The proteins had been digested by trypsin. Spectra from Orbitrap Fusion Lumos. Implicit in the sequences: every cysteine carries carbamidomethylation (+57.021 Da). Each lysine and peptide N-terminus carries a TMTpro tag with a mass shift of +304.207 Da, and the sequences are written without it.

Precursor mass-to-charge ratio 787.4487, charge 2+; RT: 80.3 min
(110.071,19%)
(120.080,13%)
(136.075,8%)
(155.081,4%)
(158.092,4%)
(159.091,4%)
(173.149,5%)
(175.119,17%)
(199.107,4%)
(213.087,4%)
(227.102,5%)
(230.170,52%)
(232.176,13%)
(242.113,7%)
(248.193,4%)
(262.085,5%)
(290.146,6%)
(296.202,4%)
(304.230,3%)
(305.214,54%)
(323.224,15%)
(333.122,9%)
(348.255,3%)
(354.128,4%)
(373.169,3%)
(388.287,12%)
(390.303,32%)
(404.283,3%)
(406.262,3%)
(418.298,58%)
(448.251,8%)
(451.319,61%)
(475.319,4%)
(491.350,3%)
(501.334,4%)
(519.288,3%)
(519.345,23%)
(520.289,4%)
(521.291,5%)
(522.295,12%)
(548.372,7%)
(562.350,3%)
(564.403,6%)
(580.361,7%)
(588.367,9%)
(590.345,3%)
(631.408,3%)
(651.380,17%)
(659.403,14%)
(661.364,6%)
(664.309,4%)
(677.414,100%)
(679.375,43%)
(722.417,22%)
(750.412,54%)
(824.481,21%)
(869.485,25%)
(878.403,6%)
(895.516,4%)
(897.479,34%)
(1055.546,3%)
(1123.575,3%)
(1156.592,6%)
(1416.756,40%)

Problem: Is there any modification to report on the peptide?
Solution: No, none to report.

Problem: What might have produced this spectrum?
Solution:
#1 LTCAFPEK: secure, 99%

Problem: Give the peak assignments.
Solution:
immonium F: 120.080
int. PE-CO: 199.107
int. PE: 227.102
int. TC: 262.085
whole tag: 305.214
int. TCA: 333.122
a1: 390.303
b1: 418.298
y1: 451.319
a2: 491.350
b2-H2O: 501.334
b2: 519.345
y2-H2O: 562.350
y2: 580.361
a3: 651.380
y3-H2O: 659.403
b3-H2O: 661.364
y3: 677.414
b3: 679.375
a4: 722.417
b4: 750.412
y4: 824.481
a5: 869.485
y5: 895.516
b5: 897.479
y6: 1055.546
b7: 1123.575
y7: 1156.592

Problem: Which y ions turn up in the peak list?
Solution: y1, y2, y3, y4, y5, y6 and y7.

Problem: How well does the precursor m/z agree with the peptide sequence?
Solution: The deviation from the calculated m/z of 787.4488 is -0.2 ppm.

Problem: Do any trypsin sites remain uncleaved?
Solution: Zero missed sites.